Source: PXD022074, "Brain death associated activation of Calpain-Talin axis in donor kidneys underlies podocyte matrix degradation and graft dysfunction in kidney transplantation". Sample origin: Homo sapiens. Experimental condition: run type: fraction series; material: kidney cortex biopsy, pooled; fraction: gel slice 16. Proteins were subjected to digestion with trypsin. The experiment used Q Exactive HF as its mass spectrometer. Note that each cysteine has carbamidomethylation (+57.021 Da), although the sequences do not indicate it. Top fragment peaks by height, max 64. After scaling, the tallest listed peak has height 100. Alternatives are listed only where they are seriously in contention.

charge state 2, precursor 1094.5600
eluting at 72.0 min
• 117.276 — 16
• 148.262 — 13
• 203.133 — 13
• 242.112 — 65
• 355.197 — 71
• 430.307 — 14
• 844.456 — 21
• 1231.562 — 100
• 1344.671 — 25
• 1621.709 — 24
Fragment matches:
* 1231.562 = y10
* 1344.671 = y11 +L
* 242.112 = b2 +(+26.02)-TN
* 355.197 = b3 +L
* 844.456 = b7
Peptide call: (+26.02)-TNLIVNYLPQNMTQDELR
Probability: 0.35
Could also be: none in contention